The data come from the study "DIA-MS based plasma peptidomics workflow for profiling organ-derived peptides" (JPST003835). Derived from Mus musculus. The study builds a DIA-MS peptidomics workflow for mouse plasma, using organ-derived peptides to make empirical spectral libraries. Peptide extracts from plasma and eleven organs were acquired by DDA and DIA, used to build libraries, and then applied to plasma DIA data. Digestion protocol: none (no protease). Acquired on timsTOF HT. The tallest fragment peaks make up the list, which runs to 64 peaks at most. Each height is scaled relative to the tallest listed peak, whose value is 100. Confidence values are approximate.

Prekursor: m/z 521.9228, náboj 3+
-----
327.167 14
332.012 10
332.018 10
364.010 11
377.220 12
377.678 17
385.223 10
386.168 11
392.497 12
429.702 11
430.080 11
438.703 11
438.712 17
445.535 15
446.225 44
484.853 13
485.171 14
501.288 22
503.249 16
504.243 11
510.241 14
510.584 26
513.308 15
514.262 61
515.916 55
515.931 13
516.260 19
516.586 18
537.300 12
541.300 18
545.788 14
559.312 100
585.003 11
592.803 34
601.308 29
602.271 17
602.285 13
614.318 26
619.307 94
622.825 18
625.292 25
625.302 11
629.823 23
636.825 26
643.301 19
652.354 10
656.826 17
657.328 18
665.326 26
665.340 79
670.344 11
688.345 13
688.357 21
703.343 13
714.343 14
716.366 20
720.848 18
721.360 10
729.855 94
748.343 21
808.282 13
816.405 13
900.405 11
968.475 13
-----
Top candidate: SKETIEQEKQAGES [confident]
Modifications: none
Formula: C63H106N18O28
Theoretical neutral mass: 1562.7424 Da
Mass error: +2.7 ppm
Matched intensity: 57%
Cleavages seen: 9 of 13
Source protein: Thymosin beta-4 (Tmsb4x, P20065)
Position in protein: 37-50
Taxon: Mus musculus
Neutral mass: 1562.747 Da
Order taken from the database: S1-T4, K9-Q10
Peak identities:
327.167: b3-18
386.168: int. QAGE
429.702: y8-18^2+
438.703: y8^2+
446.225: b4
514.262: int. QEKQ
515.916: parent-18^3+
541.300: b5-18
559.312: b5
592.803: b10-17^2+
601.308: b10^2+
602.271: y6-17
619.307: y6
636.825: b11^2+
656.826: b12-17^2+
657.328: b12-17^2+ isotope
665.340: b12^2+
670.344: b6-18
688.357: b6
720.848: b13-18^2+
729.855: b13^2+
748.343: y7
816.405: b7